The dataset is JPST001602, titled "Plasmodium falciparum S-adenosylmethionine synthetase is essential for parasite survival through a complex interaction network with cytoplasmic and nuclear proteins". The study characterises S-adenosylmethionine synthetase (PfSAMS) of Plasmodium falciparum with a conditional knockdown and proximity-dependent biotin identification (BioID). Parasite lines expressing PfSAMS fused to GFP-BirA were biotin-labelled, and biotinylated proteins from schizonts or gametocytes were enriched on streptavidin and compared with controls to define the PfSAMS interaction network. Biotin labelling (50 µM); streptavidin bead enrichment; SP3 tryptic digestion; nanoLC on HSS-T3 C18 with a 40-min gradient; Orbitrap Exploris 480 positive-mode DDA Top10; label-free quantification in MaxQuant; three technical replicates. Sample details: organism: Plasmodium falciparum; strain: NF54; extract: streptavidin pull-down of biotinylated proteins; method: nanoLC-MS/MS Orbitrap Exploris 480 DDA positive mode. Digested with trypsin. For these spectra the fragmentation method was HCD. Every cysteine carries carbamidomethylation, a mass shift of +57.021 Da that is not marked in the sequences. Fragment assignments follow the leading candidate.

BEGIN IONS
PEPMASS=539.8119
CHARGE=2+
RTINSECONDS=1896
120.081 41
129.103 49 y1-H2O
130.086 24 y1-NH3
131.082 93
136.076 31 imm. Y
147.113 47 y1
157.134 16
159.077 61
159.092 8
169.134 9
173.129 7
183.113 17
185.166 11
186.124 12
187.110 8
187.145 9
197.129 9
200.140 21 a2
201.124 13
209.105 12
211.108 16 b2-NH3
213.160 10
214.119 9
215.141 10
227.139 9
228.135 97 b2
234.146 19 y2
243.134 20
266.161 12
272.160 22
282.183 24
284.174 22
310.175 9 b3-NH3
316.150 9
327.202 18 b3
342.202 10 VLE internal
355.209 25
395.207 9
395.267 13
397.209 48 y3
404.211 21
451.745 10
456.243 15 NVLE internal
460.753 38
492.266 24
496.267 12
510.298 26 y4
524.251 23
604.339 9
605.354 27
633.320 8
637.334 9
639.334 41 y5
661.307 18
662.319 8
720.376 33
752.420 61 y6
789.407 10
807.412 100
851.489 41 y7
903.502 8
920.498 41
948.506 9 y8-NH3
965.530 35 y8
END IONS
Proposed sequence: INVLEIYSK (0.99)
Molecular formula: C50H83N11O15 | Calculated monoisotopic mass: 1077.6070 Da | Explained intensity: 40% | Cleavages seen: 8 of 8 | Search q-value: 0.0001